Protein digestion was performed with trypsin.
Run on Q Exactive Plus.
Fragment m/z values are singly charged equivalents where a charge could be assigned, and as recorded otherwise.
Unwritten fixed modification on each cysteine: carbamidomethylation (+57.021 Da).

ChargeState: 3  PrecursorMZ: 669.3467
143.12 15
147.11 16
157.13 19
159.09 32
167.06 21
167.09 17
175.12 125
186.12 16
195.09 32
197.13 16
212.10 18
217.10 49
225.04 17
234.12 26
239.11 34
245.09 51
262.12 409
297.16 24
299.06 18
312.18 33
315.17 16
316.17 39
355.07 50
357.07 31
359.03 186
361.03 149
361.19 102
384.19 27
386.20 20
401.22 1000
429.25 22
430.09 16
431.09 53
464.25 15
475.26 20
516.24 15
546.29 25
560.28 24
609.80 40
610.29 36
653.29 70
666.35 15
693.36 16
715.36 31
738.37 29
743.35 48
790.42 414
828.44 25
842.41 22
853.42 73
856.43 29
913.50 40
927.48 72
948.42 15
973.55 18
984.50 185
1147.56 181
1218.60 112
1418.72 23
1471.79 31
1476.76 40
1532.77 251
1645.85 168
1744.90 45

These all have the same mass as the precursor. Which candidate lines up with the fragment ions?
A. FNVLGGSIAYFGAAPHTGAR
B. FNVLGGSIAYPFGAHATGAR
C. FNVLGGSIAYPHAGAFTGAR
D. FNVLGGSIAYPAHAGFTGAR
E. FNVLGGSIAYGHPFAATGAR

Option E, FNVLGGSIAYGHPFAATGAR. Number of matched b and y ions: 13 for A, 14 for B, 13 for C, 13 for D and 18 for E.

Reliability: 99%
Matched peaks:
167.09: internal-GH-CO
175.12: y1+
195.09: internal-GH
234.12: a2+
245.09: b2-NH3+
262.12: b2+
315.17: internal-LGGS
316.17: internal-PFA
361.19: b3+
464.25: y9++
475.26: y5+
609.80: y12++
666.35: y13++
693.36: y7+
738.37: y15++
790.42: y8+
927.48: y9+
984.50: y10+
1147.56: y11+
1218.60: y12+
1418.72: y14+
1532.77: y16+
1645.85: y17+
1744.90: y18+